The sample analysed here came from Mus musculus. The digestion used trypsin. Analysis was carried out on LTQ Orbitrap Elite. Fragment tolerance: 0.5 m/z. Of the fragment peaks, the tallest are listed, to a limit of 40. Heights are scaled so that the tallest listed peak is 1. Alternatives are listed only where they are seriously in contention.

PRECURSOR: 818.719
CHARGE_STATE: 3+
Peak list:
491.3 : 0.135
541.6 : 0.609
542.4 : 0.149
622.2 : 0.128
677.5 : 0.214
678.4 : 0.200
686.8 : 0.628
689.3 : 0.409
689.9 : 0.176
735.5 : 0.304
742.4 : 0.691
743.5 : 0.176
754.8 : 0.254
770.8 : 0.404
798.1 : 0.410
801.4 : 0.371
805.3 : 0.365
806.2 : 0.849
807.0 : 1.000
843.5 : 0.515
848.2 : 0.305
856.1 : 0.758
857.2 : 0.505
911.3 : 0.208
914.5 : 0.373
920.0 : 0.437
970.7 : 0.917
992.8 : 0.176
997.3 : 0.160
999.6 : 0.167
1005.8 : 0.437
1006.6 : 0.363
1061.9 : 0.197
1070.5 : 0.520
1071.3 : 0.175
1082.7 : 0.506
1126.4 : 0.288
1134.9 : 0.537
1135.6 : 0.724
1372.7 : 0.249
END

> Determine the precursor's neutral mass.
The expression (m/z − 1.00728) × 3 evaluates to 2453.135 Da.

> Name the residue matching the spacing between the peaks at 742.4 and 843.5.
The peaks are 101.1 apart, matching threonine (T) with residue mass 101.0.

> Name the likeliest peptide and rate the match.
GQEEATQTTMR[Label:13C(6)15N(4)]EPAATGDVQGTR[Label:13C(6)15N(4)]
Estimated confidence: 99%

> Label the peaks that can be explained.
541.6 -> y11++; 622.2 -> b11++; 686.8 -> b12++; 689.3 -> y13++; 735.5 -> b13++; 742.4 -> y7; 743.5 -> y7 isotope; 754.8 -> y14++; 770.8 -> b14++; 805.3 -> y15++; 843.5 -> y8; 856.1 -> y16++; 911.3 -> y17-H2O++ or y17-NH3++; 914.5 -> y9; 920.0 -> y17++; 970.7 -> y18++; 992.8 -> b19++; 997.3 -> y19-H2O++; 1005.8 -> y19++; 1061.9 -> y20-H2O++ or y20-NH3++; 1070.5 -> y20++; 1082.7 -> y11; 1372.7 -> b12